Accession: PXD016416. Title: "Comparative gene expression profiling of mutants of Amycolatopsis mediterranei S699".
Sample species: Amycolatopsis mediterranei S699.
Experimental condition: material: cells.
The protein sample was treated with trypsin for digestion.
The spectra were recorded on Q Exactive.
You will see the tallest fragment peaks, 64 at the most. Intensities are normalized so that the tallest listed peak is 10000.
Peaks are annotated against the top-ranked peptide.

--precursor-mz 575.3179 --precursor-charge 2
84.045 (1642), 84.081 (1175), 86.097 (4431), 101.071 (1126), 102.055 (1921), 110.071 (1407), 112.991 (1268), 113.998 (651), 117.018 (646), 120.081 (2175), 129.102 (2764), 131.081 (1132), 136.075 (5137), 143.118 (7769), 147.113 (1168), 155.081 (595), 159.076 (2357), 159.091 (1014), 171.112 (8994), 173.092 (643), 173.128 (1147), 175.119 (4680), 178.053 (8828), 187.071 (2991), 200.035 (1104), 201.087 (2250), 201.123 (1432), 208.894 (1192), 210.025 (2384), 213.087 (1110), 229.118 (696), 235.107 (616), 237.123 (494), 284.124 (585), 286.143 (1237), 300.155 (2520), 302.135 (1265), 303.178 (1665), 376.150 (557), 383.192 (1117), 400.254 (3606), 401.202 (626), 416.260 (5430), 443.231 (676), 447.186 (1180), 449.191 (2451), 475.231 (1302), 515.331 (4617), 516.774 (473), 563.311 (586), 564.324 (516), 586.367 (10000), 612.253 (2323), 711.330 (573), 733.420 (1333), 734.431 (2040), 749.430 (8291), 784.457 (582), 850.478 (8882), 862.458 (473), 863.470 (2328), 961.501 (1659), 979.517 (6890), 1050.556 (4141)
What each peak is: y1 at 175.119; y2 at 303.178; y3 at 416.260; y4 at 515.331; y5 at 586.367; y6 at 749.430; y7 at 850.478; y8 at 979.517; y9 at 1050.556; b2 at 171.112; b3 at 300.155; b4 at 401.202; y8-H2O at 961.501; y9-H2O++ at 516.774; b4-H2O at 383.192; a2 at 143.118; internal AE-CO at 173.092; internal AE at 201.087; internal YA at 235.107; internal AET-H2O at 284.124; internal AET at 302.135; Imm-E-H2O at 84.045; Imm-L/I at 86.097; Imm-Q at 101.071; Imm-E at 102.055; Imm-Y at 136.075
Call: VAETYAVLQR - almost certain
Modified residues: none
Molecular formula: C51H84N14O16
Precursor mass error: +2.0 ppm
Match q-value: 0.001
Organism: Amycolatopsis mediterranei